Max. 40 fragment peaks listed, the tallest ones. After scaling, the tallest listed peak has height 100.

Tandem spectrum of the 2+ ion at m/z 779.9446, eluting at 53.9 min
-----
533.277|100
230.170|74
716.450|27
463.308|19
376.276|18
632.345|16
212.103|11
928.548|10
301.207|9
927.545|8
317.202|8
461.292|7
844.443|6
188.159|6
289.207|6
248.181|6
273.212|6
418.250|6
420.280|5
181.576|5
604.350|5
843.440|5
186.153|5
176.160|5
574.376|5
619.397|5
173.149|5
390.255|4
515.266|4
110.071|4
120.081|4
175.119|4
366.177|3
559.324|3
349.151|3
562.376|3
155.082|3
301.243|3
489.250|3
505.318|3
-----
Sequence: (tmt)-STDVPNPGVSK(tmt) [high]
Mods: a TMT 6/10/11-plex tag on the N-terminus and a TMT 6/10/11-plex tag on K11 | Monoisotopic mass: 1557.8768 Da | Explained intensity: 78% | Protein: Plakophilin-4 (Pkp4, Q68FH0) | Location: 92-102 | Protein's organism: Mus musculus | Order not shown by the fragments: P5-N6
Labelled peaks:
  155.082 int. PG
  212.103 int. PN
  230.170 intact tag
  289.207 a1
  317.202 b1
  366.177 int. PNPG
  376.276 y1
  390.255 a2
  418.250 b2
  463.308 y2
  515.266 b3-H2O
  533.277 b3
  562.376 y3
  604.350 a4
  619.397 y4
  632.345 b4
  716.450 y5
  843.440 b6
  927.545 y7
  928.548 y7 isotope

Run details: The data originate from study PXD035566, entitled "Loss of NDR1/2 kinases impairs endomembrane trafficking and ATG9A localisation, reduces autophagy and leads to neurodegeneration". The sample was obtained from Mus musculus. Experimental condition: strain: C57BL/6J background; material: hippocampus; time: postnatal day 20; extract: total proteome (phospho-enrichment flow-through), high-pH reversed-phase fraction; tmt mix: 5 control and 5 Ndr1/2 double knockout hippocampi; fraction: high-pH fraction 4. Digestion: trypsin. The instrument was Orbitrap Eclipse, and the fragmentation method was HCD.